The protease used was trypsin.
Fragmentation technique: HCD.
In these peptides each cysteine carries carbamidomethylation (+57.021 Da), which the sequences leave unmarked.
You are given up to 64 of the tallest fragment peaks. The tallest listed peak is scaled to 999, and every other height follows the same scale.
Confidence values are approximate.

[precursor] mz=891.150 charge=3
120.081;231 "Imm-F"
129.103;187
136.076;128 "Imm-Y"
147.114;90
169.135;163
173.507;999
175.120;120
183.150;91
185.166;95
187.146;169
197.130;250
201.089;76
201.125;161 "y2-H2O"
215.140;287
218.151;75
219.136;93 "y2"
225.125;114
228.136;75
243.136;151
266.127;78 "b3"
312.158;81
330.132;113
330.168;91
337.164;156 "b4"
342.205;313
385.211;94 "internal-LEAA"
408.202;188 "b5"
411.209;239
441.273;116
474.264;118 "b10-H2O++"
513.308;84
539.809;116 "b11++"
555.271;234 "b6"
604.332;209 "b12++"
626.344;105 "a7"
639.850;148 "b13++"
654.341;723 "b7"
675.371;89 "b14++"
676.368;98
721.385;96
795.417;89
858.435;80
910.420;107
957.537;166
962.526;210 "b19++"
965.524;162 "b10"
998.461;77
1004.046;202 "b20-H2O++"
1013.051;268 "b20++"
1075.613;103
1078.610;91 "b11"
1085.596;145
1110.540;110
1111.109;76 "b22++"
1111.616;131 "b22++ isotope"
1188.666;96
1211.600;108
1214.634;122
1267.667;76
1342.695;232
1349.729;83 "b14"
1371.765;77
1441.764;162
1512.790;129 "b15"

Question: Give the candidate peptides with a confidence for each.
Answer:
#1 GAHAAFVPTLLEAAYKPSVTPVMTIS	0.99

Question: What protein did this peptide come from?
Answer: Pentafunctional AROM polypeptide (ARO1, P08566), residues 1520 to 1545.

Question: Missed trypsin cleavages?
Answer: No missed sites.

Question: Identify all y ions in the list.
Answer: y2.